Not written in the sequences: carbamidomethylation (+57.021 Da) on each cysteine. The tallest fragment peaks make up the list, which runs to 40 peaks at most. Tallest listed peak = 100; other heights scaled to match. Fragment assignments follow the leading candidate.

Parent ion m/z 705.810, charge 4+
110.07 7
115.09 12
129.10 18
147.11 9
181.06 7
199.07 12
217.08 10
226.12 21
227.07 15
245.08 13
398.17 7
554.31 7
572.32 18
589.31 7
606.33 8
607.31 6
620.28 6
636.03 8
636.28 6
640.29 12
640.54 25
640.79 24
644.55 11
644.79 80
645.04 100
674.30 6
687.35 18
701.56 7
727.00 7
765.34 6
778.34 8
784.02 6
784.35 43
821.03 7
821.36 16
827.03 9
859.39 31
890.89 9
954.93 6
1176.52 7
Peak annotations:
110.07 → immonium H
129.10 → y1-H2O
147.11 → y1
217.08 → a2
227.07 → b2-H2O
245.08 → b2
398.17 → int. DPQG
607.31 → y5
620.28 → y10 2+
644.79 → y23 4+
645.04 → y23 4+ isotope
701.56 → precursor-NH3 4+
727.00 → y19 3+
765.34 → y20 3+
784.35 → y21 3+
827.03 → y22 3+
890.89 → y15 2+
954.93 → y16 2+
Possible sequences:
- EDPQGDAAQKTDTSHHDQDHPTFN[Deamidated]K	80%
- EDPQGDAAQKTDTSHHDQ[Deamidated]DHPTFNK	5%
The doubt is over which residue is modified.
Measured neutral mass: 2819.211 Da

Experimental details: Sample: Homo sapiens. Note that fragmentation was by HCD.